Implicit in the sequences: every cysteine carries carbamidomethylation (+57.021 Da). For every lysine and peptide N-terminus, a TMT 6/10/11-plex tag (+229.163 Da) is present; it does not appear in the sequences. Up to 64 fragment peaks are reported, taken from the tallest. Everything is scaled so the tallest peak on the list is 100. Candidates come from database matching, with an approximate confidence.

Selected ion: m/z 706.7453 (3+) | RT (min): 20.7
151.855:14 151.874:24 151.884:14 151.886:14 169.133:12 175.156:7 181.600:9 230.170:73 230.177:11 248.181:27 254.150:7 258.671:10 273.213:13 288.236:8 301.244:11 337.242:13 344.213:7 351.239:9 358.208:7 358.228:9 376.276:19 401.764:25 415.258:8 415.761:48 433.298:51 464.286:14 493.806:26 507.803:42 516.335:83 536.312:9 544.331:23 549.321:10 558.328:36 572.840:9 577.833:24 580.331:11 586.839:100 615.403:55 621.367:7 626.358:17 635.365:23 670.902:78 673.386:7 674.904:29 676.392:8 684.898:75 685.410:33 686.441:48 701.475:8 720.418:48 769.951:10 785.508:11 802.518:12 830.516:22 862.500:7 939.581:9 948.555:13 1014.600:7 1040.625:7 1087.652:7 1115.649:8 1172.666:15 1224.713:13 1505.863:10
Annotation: {"230.170": "cleaved tag", "254.150": "internal-GPV", "344.213": "b1", "351.239": "b2^2", "376.276": "y1", "415.761": "b3^2", "433.298": "y2", "464.286": "b4^2", "507.803": "b5^2", "516.335": "y3-CH4SO", "549.321": "b6-H2O^2", "558.328": "b6^2", "577.833": "b7-H2O^2", "580.331": "y3", "586.839": "b7^2", "615.403": "y4-CH4SO", "626.358": "b8-H2O^2", "635.365": "b8^2", "676.392": "b9-NH3^2", "684.898": "b9^2", "685.410": "precursor-CH4SO^3", "686.441": "y5-CH4SO", "701.475": "b2", "720.418": "b10^2", "769.951": "b11^2", "785.508": "y6-CH4SO", "802.518": "a3", "830.516": "b3", "939.581": "y8-CH4SO", "1014.600": "b5", "1040.625": "y9-CH4SO", "1087.652": "a6", "1115.649": "b6", "1172.666": "b7", "1224.713": "y11-CH4SO"}
Sequence: NKEPSTGPVAVM[Oxidation]GK
Certainty: 99%
Mods: oxidation on M12 | Theoretical neutral mass: 2117.2123 Da | Error: +0.8 ppm | Intensity explained: 68% | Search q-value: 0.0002 | Protein's organism: Rattus norvegicus | Order not shown by the fragments: none

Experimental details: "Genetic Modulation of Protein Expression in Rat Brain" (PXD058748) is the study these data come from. The sample is from Rattus norvegicus. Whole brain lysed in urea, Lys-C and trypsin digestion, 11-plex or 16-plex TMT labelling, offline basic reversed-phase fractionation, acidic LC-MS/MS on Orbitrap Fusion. Conditions of this sample: material: whole brain. Proteins were cut into peptides with trypsin. Tandem mass spectra were obtained on Orbitrap Fusion by means of HCD fragmentation.